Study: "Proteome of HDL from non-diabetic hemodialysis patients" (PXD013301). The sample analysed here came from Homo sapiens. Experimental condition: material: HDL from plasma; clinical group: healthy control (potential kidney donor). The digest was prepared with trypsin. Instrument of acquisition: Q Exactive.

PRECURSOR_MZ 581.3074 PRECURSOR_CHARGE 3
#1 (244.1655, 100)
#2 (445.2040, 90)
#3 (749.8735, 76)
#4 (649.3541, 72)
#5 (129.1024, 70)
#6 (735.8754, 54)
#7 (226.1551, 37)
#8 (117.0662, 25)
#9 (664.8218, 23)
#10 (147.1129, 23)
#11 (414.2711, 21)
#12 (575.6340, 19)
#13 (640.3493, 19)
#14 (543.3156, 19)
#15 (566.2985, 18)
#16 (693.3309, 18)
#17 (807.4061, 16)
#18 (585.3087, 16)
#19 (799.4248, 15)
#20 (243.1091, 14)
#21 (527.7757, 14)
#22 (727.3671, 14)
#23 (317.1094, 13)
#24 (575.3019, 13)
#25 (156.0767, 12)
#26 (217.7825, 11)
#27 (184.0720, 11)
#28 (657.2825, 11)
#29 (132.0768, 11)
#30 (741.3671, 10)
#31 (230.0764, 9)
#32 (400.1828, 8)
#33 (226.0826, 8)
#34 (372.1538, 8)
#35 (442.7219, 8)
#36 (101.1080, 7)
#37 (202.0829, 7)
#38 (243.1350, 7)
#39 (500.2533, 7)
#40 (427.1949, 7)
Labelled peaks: 147.1129 -> y1 +K, 244.1655 -> y2 +P, 414.2711 -> y4 +GL, 543.3156 -> y9^2, 649.3541 -> y11^2 +PD, 799.4248 -> y14^2 +GKD, 202.0829 -> b2 +[Carbamidomethyl]-SG, 445.2040 -> b4 +KD, 657.2825 -> b6 +PD, 664.8218 -> b11^2, 693.3309 -> b12^2 +G, 749.8735 -> b13^2 +L, 129.1024 -> y1-18, 226.1551 -> y2-18, 640.3493 -> y11-18^2, 184.0720 -> b2-18, 427.1949 -> b4-18, 741.3671 -> b13-17^2, 117.0662 -> a1, 575.3019 -> parent-18^3, 575.6340 -> parent-17^3, 101.1080 -> K immonium
First choice: [Carbamidomethyl]-SGKDPDRFRPDGLPK
Probability correct: 75%
Not ruled out: SGK[Carbamidomethyl]DPDRFRPDGLPK (prob. 5%); something else (prob. 20%)